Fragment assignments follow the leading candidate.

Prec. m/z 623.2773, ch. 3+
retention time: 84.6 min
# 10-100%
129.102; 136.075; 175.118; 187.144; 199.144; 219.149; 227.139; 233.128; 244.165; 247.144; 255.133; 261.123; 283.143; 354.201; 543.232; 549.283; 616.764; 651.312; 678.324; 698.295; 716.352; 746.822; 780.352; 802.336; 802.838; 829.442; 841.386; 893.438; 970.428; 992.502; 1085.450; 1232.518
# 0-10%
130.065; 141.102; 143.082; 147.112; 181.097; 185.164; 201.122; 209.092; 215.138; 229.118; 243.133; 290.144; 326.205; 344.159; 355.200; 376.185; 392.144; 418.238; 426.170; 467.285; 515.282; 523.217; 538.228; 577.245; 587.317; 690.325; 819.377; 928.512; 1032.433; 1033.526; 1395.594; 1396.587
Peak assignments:
- 175.12: y1 +R
- 290.14: y2 +D
- 418.24: y3 +K
- 549.28: y4 +M
- 678.32: y5 +E
- 841.39: y6 +Y
- 970.43: y7 +E
- 1085.45: y8 +D
- 543.23: y8^2
- 1232.52: y9 +F
- 616.76: y9^2
- 1395.59: y10 +Y
- 698.30: y10^2
- 746.82: y11^2 +P
- 247.14: b2 +FV
- 376.19: b3 +E
- 802.34: y12-H2O^2
- 802.84: y12-NH3^2
- 219.15: a2
- 201.12: internal VE-CO
- 229.12: internal VE
- 233.13: internal PY-CO
- 261.12: internal PY
- 392.14: internal FDE
- 523.22: internal PYFD
- 136.08: immonium Y
- 1396.59: y10 iso1
Shortlist:
1. FVEPYFDEYEMKDR [secure, 99%]
Modified residues: none; Elemental formula: C86H118N18O27S; Calculated mass: 1866.8135 Da; Precursor mass error: -1.8 ppm; Bond coverage: 12 of 13; Order taken from the database: F1-V2

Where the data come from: Material from Homo sapiens was analysed. Recorded for this sample: strain: K562; treatment: none (nuclear proteome); extract: nuclear extract, FASP digest; method: label-free, SAX fractionation; fraction: SAX pH 3. Ions fragmented via HCD.